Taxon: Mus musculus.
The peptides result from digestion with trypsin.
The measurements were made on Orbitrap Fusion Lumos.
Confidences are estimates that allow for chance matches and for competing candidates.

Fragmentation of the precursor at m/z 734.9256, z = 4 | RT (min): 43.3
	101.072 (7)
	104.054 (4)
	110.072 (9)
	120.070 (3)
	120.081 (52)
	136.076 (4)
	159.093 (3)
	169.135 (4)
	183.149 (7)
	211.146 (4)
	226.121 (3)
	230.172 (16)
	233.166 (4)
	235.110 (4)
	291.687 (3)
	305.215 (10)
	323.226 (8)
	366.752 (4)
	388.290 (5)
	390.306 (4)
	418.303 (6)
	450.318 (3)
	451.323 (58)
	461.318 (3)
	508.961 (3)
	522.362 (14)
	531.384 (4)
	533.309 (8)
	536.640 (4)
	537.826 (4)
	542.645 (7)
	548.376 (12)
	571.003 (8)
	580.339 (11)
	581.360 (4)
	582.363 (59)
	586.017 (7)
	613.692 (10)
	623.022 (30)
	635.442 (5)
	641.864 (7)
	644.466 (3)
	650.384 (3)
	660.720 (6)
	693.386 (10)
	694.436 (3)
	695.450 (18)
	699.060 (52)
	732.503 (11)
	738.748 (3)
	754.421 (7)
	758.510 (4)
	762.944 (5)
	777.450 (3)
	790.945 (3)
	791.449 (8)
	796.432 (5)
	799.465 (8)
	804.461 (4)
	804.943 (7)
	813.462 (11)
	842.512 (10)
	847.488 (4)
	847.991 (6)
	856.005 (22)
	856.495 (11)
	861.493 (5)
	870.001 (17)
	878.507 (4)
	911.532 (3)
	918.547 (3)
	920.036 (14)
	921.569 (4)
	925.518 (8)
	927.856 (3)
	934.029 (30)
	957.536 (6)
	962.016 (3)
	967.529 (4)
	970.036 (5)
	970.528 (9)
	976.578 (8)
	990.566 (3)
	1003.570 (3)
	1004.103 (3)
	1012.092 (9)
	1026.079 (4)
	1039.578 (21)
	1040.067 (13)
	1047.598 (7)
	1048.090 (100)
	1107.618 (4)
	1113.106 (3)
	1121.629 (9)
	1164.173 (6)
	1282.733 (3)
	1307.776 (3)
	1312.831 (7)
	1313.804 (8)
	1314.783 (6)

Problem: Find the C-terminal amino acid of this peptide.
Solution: Lysine, symbol K.

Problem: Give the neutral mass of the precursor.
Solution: 2935.673 Da [(m/z − 1.00728) × 4].

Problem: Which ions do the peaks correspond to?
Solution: 1048.090 is b15^2; 582.363 is y2; 451.323 is y1; 120.081 is F immonium; 699.060 is b15^3; 623.022 is b13^3; 934.029 is b13^2; 1039.578 is b15-17^2; 695.450 is y3; 870.001 is b12^2; 580.339 is b12^3; 813.462 is b11^2; 842.512 is y4; 305.215 is intact tag; 1121.629 is b16^2; 925.518 is b13-17^2; 641.864 is b8-17^2; 101.072 is Q immonium; 754.421 is b10-17^2; 542.645 is b11^3; 804.943 is b11-17^2; 660.720 is b14^3; 957.536 is y5; 861.493 is b12-17^2; 762.944 is b10^2; 804.461 is b11-18^2; 537.826 is b6^2; 104.054 is M immonium; 650.384 is b8^2; 508.961 is b10^3; 226.121 is int. PQ; 1282.733 is b8-17; 918.547 is b5; 291.687 is y2^2; 1113.106 is b16-17^2; 990.566 is b14^2; 461.318 is b1

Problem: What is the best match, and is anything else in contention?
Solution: [TMTpro]-RVQTERPQPQTLQLDFLMK[TMTpro]
Match probability: 0.99

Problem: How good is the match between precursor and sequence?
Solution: m/z calculated: 734.9213. Resulting error: +5.8 ppm.

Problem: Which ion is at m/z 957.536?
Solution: The peak at m/z 957.536 is the ion y5, which here means the last 5 residues (DFLMK), charge 1+.

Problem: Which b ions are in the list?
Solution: b1, b5, b6, b8, b10, b11, b12, b13, b14, b15 and b16.